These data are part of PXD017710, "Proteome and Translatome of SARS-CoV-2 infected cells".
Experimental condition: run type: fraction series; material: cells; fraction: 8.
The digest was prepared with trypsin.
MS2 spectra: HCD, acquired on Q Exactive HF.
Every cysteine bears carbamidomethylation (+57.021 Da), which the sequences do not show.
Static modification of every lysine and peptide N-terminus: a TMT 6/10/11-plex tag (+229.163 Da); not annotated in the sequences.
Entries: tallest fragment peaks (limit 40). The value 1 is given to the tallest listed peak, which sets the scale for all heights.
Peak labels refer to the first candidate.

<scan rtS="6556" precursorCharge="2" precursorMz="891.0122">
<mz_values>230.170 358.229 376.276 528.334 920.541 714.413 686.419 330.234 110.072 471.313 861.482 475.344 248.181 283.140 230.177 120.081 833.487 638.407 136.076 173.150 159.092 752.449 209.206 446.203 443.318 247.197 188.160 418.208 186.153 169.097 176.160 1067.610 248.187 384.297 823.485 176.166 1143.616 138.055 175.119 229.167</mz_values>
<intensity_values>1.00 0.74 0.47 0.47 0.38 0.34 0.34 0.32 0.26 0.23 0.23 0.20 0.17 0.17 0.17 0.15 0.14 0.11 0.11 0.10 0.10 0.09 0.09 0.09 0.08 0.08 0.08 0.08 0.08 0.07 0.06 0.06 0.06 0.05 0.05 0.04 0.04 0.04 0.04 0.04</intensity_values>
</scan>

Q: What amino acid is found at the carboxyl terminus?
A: Lysine, written K.

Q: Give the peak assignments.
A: 376.276 y1, 475.344 y2, 638.407 y3, 752.449 y4, 823.485 y5, 920.541 y6, 1067.610 y7, 358.229 b1, 471.313 b2, 528.334 b3, 714.413 b4, 861.482 b5, 1143.616 b8, 330.234 a1, 443.318 a2, 686.419 a4, 833.487 a5, 169.097 int(PA), 283.140 int(PAN), 446.203 int(PANY), 120.081 Imm-F, 136.076 Imm-Y, 159.092 Imm-W, 230.170 tag ion

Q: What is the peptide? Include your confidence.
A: QIGWFPANYVK
Confidence: very high

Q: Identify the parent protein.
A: Intersectin-1 (ITSN1, Q15811), residues 1124 to 1134.

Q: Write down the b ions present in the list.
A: b1, b2, b3, b4, b5 and b8.

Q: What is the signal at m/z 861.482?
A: Identity of m/z 861.482: b5 - the first 5 residues (QIGWF), charge 1+.

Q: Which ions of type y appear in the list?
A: y1, y2, y3, y4, y5, y6 and y7.